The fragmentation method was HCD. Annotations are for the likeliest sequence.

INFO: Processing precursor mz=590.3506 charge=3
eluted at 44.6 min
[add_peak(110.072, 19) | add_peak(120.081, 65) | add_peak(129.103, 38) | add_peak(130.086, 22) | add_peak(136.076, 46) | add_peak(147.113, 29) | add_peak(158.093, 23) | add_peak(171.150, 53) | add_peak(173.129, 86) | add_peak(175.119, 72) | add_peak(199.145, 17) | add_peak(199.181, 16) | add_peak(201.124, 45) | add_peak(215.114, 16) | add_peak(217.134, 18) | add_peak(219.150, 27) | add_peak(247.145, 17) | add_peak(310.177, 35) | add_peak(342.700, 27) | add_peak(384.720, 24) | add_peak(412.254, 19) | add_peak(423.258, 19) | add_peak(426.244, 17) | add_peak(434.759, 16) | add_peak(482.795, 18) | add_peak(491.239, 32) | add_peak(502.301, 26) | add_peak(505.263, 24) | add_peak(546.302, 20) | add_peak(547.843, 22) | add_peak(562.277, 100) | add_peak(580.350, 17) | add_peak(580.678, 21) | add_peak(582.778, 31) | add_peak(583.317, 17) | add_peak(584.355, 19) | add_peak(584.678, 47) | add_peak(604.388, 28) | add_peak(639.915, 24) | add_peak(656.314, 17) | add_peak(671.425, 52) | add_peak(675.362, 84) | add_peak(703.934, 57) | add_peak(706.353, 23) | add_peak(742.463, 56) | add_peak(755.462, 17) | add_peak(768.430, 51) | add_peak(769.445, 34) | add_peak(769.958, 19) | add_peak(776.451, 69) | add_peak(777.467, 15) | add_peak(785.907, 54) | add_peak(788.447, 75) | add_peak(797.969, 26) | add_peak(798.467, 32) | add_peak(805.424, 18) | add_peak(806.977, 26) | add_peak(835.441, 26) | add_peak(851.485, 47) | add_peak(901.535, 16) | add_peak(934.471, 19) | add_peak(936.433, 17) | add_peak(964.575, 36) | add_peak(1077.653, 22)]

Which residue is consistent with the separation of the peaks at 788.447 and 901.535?
A difference of 113.088 is observed; it matches leucine or isoleucine (L/I), residue mass 113.084.

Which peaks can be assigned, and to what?
175.12: y1 +R | 491.24: y4 +QMG | 562.28: y5 +A | 675.36: y6 +L | 788.45: y7 +L | 901.54: y8 +I | 201.12: b2 +SL | 342.70: b6²⁺ | 434.76: b8²⁺ +AL | 547.84: b10²⁺ +IL | 604.39: b11²⁺ +L | 703.93: b13²⁺ +AQ | 797.97: b15²⁺ +MG | 158.09: y1-NH3 | 215.11: y2-NH3 | 776.45: y14-NH3²⁺ | 851.49: b8-NH3 | 426.24: b8-NH3²⁺ | 964.58: b9-NH3 | 482.80: b9-NH3²⁺ | 1077.65: b10-NH3 | 173.13: a2 | 584.36: precursor-H2O³⁺ | 584.68: precursor-NH3³⁺ | 798.47: b15²⁺ iso1

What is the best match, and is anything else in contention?
* SLGNRRALILLAQMGR - 99%

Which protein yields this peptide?
Interferon alpha-16 (IFNA16, P05015), residues 31 to 46; the same sequence is also encoded elsewhere (other genes: 3).

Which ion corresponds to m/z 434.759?
That peak, m/z 434.759, is b8²⁺: the first 8 residues (SLGNRRAL), charge 2+.

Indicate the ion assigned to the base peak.
The peak at m/z 562.277 is assigned to y5, which represents the last 5 residues (AQMGR), charge 1+.

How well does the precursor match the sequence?
By calculation the m/z is 590.3491, which means an error of +2.6 ppm.